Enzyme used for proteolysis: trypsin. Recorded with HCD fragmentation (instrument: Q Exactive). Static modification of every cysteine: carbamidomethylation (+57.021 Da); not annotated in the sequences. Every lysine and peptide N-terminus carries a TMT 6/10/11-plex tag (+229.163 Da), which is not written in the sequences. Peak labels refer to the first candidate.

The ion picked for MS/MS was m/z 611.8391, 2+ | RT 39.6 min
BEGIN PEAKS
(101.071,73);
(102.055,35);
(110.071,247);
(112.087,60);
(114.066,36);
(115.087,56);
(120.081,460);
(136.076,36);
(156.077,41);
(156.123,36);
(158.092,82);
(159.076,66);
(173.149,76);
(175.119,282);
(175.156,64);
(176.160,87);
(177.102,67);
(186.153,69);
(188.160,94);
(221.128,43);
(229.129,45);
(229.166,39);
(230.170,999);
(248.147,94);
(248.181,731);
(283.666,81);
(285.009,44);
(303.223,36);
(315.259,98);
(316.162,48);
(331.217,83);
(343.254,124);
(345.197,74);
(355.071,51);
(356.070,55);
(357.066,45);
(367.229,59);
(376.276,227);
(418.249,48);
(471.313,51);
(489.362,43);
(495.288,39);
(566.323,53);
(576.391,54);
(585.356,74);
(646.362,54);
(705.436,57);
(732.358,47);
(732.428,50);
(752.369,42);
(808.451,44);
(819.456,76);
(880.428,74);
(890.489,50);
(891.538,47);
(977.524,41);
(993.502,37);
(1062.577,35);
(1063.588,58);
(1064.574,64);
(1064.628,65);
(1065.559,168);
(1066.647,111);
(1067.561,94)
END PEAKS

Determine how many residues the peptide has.
Residue count: 9.

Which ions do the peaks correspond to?
intact tag	230.170
imm. F	120.081
y1	175.119
b1	343.254
a1	315.259
y1-NH3	158.092
b5	819.456
b3	585.356
y8	880.428
imm. Q	101.071
imm. R-NH3	112.087
b2	471.313
b6	890.489
b4	732.428
y3-NH3	316.162
y2-NH3	229.129
y7	752.369
b7	977.524

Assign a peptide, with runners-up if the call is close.
LQNFSASAR [99%]

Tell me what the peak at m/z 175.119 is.
m/z: 175.119 | Ion: y1 | Description: the last residue (R), charge 1+

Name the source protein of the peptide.
Parvalbumin (LOC100707505, I3KV11), residues 114 to 122.